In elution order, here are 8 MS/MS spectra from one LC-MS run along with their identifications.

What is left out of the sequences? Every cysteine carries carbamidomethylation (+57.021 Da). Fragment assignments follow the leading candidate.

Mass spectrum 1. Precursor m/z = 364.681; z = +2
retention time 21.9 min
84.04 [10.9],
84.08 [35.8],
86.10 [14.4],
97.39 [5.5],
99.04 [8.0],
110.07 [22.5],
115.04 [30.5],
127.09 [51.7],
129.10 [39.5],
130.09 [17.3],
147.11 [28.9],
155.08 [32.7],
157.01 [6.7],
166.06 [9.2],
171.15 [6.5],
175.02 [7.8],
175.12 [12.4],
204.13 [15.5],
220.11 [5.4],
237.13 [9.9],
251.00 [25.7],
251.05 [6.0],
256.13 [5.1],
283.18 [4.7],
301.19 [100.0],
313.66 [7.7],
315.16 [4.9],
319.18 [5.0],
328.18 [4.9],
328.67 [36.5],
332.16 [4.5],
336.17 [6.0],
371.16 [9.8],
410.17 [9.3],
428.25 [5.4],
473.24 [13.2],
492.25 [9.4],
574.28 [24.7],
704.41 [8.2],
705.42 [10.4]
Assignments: 147.11: y1 | 204.13: y2 | 301.19: y3 | 473.24: y5 | 574.28: y6 | 336.17: y7^2 | 155.08: b2 | 256.13: b3 | 129.10: y1-18 | 130.09: y1-17 | 283.18: y3-18 | 410.17: b5-18 | 127.09: a2 | 371.16: PTGD internal | 84.08: imm. K-17
Shortlist:
* GPTGDPGK	near certain

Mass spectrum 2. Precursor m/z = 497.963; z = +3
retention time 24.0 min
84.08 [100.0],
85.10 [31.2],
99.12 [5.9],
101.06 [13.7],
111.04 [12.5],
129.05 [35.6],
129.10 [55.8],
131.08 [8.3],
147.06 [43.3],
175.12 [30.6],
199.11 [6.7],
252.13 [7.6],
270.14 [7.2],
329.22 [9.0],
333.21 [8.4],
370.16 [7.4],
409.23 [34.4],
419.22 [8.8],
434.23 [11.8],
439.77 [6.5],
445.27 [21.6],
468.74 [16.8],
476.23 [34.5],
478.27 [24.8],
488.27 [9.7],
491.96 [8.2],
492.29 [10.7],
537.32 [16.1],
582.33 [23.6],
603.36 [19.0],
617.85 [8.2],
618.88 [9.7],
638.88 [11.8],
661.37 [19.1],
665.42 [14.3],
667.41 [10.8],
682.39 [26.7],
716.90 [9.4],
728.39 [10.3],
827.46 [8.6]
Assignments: 445.27: y4 | 582.33: y5 | 638.88: y12^2 | 682.39: y13^2 | 329.22: b3 | 667.41: b7 | 129.10: y1-18 | 199.11: b2-17 | 491.96: p-18^3 | 492.29: p-17^3 | 84.08: imm. K-17
Shortlist:
* KSLPGALSRHGIQK	very likely

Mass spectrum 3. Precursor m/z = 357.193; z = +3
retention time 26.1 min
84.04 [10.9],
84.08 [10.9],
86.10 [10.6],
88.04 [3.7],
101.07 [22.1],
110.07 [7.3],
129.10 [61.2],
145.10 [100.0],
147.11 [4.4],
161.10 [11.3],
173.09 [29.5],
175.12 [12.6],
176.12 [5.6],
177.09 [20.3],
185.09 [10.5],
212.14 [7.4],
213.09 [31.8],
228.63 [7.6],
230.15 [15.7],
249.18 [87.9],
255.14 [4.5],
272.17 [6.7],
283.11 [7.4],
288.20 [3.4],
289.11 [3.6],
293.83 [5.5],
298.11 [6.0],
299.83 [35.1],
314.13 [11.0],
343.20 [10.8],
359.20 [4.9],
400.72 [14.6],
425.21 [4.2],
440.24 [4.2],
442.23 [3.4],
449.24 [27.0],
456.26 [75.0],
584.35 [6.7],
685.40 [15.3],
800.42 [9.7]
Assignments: 175.12: y1 | 272.17: y2 | 359.20: y3 | 456.26: y4 | 228.63: y4^2 | 584.35: y5 | 685.40: y6 | 343.20: y6^2 | 800.42: y7 | 400.72: y7^2 | 449.24: y8^2 | 299.83: y8^3 | 173.09: b2 | 255.14: y2-17 | 440.24: y8-18^2 | 145.10: a2 | 185.09: PS internal | 212.14: TK-18 internal | 213.09: PD internal | 230.15: TK internal | 314.13: PDT internal | 442.23: PDTK internal | 84.08: imm. K-17 | 88.04: imm. D
Shortlist:
* TAPDTKPSPR	near certain

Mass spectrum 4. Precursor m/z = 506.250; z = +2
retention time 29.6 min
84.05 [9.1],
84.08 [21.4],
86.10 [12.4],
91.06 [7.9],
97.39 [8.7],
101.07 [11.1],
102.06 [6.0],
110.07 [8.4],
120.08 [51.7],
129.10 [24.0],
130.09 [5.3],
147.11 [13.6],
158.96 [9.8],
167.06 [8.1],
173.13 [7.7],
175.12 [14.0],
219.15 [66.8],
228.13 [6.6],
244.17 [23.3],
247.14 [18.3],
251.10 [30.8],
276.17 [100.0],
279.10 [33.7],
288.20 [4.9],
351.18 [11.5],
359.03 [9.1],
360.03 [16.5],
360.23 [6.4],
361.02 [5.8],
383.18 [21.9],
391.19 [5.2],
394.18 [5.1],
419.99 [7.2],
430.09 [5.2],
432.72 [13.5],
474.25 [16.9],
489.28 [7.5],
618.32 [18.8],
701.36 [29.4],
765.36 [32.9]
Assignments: 147.11: y1 | 360.23: y3 | 489.28: y4 | 618.32: y5 | 765.36: y6 | 383.18: y6^2 | 432.72: y7^2 | 247.14: b2 | 394.18: b3 | 129.10: y1-18 | 130.09: y1-17 | 701.36: y6-64 | 351.18: y6-64^2 | 219.15: a2 | 474.25: p-64^2 | 84.05: imm. E-18 | 84.08: imm. K-17 | 102.06: imm. E | 120.08: imm. F
Shortlist:
* FVM[Oxidation]EEGRK	near certain

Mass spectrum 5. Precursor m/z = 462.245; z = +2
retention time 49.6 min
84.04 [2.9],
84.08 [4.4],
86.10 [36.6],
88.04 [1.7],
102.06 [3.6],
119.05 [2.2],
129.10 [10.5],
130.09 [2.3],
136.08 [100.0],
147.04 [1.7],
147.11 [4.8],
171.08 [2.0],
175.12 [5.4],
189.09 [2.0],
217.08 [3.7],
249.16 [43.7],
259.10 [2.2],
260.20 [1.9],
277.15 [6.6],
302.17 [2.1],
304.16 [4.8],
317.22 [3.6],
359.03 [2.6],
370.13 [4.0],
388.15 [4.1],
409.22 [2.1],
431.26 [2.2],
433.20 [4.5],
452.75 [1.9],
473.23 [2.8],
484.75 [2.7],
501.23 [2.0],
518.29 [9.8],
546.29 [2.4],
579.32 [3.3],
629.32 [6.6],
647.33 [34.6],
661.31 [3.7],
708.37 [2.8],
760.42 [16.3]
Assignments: 147.11: y1 | 260.20: y2 | 317.22: y3 | 431.26: y4 | 518.29: y5 | 647.33: y6 | 760.42: y7 | 277.15: b2 | 129.10: y1-18 | 130.09: y1-17 | 629.32: y6-18 | 249.16: a2 | 189.09: ES-28 internal | 217.08: ES internal | 259.10: SNG internal | 388.15: ESNG internal | 84.04: imm. E-18 | 84.08: imm. K-17 | 86.10: imm. L/I | 102.06: imm. E | 136.08: imm. Y
Shortlist:
* YLESNGIK	near certain

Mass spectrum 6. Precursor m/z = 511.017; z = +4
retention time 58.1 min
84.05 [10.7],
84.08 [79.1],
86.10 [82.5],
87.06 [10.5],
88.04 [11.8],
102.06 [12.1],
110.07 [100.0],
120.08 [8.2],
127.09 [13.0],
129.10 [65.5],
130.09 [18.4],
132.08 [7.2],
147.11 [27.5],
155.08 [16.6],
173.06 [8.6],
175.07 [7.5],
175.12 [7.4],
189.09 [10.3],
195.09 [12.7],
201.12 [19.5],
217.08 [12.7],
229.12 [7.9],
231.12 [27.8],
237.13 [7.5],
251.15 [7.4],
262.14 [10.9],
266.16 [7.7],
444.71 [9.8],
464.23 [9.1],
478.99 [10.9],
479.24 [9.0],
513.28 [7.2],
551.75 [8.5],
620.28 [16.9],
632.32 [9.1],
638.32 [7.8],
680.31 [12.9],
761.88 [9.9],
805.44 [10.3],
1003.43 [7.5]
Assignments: 147.11: y1 | 262.14: y2 | 464.23: y4 | 680.31: y6 | 444.71: y8^2 | 1003.43: y9 | 551.75: y10^2 | 620.28: y11^2 | 761.88: y14^2 | 638.32: y18^3 | 478.99: y18^4 | 266.16: b2 | 632.32: b18^3 | 129.10: y1-18 | 130.09: y1-17 | 251.15: b5-18^2 | 127.09: GP-28 internal | 155.08: GP internal | 189.09: TD-28 internal | 195.09: HG internal | 217.08: TD internal | 237.13: HV internal | 84.08: imm. K-17 | 86.10: imm. L/I | 88.04: imm. D | 110.07: imm. H | 479.24: y18^4 13C
Shortlist:
* KHGPVGLLHVDAHTDTTDK	near certain

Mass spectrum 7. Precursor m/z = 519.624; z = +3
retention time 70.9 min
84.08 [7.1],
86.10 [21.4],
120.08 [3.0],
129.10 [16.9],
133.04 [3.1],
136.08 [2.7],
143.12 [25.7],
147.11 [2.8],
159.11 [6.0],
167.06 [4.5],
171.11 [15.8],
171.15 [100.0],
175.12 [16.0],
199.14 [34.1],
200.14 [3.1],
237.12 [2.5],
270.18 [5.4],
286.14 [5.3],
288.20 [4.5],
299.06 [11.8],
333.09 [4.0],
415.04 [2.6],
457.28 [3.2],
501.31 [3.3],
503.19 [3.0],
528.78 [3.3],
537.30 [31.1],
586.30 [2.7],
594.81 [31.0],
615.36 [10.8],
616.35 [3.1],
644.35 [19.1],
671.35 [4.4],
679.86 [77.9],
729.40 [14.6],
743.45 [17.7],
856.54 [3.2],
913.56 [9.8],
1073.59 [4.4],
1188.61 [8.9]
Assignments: 175.12: y1 | 288.20: y2 | 501.31: y4 | 615.36: y5 | 743.45: y6 | 856.54: y7 | 913.56: y8 | 457.28: y8^2 | 1073.59: y9 | 537.30: y9^2 | 1188.61: y10 | 594.81: y10^2 | 644.35: y11^2 | 679.86: y12^2 | 729.40: y13^2 | 199.14: b2 | 270.18: b3 | 586.30: y10-17^2 | 671.35: y12-17^2 | 171.15: a2 | 143.12: VA-28 internal | 171.11: VA internal | 286.14: AVD internal | 333.09: DCG internal | 84.08: imm. K-17 | 86.10: imm. L/I | 133.04: imm. C(cam)
Shortlist:
* VVAVDCGIKNNVIR	near certain

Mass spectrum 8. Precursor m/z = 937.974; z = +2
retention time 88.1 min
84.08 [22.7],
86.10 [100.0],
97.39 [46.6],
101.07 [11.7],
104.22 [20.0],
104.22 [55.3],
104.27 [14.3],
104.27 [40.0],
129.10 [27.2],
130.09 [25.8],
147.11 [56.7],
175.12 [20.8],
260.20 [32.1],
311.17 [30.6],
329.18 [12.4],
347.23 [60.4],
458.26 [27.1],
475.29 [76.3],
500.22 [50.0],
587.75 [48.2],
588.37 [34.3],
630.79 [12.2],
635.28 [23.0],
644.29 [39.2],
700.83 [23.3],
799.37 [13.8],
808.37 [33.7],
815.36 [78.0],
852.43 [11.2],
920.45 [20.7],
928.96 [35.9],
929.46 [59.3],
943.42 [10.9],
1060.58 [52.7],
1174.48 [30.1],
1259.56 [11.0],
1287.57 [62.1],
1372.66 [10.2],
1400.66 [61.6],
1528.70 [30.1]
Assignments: 147.11: y1 | 260.20: y2 | 347.23: y3 | 475.29: y4 | 588.37: y5 | 1060.58: y9 | 500.22: b5 | 815.36: b8 | 943.42: b9 | 1174.48: b11 | 587.75: b11^2 | 1287.57: b12 | 644.29: b12^2 | 1400.66: b13 | 700.83: b13^2 | 808.37: b15^2 | 129.10: y1-18 | 130.09: y1-17 | 458.26: y4-17 | 635.28: b12-18^2 | 799.37: b15-18^2 | 1372.66: a13 | 928.96: p-18^2 | 929.46: p-17^2 | 311.17: IQS-18 internal | 329.18: IQS internal | 84.08: imm. K-17 | 86.10: imm. L/I | 101.07: imm. Q
Shortlist:
* GNRGDSIDQCALIQSIK	near certain

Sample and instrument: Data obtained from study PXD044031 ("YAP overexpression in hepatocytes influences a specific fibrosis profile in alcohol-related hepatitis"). Sample: Homo sapiens. The sample: material: liver tissue; extract: insoluble fraction (RIPA pellet re-extraction). The digest was prepared with trypsin. Fragmentation by HCD; spectra measured on Q Exactive Plus.